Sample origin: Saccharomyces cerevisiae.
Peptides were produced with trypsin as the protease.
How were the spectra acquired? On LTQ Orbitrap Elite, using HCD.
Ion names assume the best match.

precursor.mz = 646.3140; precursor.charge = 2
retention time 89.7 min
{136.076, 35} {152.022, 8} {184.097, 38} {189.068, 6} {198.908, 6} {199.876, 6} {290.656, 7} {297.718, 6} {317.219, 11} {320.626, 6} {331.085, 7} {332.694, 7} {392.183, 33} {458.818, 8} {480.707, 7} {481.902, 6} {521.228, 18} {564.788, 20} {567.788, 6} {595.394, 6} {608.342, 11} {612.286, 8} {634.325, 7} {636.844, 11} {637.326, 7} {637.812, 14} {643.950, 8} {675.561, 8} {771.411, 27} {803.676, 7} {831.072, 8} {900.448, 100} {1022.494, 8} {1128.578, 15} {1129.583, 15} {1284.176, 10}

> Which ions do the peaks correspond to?
- 136.076: immonium Y
- 317.219: y3
- 392.183: b2
- 521.228: b3
- 564.788: y8 2+
- 608.342: y5
- 637.812: precursor-NH3 2+
- 771.411: y6
- 900.448: y7
- 1128.578: y8
- 1129.583: y8 iso1

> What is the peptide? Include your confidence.
YK[+100.0160]EYYQGLK
Posterior probability: 0.99